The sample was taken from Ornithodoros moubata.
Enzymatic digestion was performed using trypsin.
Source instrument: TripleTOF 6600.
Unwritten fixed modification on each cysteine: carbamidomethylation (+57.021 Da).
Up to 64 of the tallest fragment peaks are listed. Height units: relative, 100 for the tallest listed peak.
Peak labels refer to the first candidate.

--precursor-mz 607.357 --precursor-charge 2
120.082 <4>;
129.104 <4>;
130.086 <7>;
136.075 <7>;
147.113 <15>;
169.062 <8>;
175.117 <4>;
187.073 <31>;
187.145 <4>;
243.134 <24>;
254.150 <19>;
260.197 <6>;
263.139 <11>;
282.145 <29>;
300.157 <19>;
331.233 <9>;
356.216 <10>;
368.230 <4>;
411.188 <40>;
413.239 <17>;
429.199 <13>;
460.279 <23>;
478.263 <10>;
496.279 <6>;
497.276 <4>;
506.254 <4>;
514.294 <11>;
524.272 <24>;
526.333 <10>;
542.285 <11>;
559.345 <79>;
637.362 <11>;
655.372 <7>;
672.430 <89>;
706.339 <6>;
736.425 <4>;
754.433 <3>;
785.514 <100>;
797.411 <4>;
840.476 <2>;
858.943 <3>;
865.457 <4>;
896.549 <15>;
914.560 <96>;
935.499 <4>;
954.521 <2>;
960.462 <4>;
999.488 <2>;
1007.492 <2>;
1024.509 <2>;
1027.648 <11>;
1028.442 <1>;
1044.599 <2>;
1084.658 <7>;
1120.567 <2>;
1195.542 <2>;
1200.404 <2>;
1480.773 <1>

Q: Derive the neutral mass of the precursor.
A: 1212.699 Da. Working: subtract the proton mass 1.00728 from the m/z, then multiply by 2.

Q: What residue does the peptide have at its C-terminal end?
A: Lysine (K).

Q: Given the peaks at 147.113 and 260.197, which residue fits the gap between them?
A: Measured gap 113.084 versus residue mass 113.084: a match to leucine or isoleucine (L/I).

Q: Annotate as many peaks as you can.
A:
147.11  y1 +K
260.20  y2 +I
331.23  y3 +A
460.28  y4 +E
559.35  y5 +V
672.43  y6 +I
785.51  y7 +L
914.56  y8 +E
1027.65  y9 +L
1084.66  y10 +G
187.07  b2 +EG
300.16  b3 +L
429.20  b4 +E
542.29  b5 +L
655.37  b6 +I
754.43  b7 +V
954.52  b9 +EA
129.10  y1-H2O
130.09  y1-NH3
896.55  y8-H2O
169.06  b2-H2O
282.15  b3-H2O
411.19  b4-H2O
524.27  b5-H2O
637.36  b6-H2O
736.43  b7-H2O
865.46  b8-H2O
243.13  int LE
413.24  int GLEL

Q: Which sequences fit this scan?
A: EGLELIVEAIK (99%)

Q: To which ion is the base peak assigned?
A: Ion: y7. m/z: 785.514. Corresponds to the last 7 residues (LIVEAIK), charge 1+.

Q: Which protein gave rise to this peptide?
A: Enolase (A0A1Z5L6J9), residues 222 to 232 (shared; other genes: 1).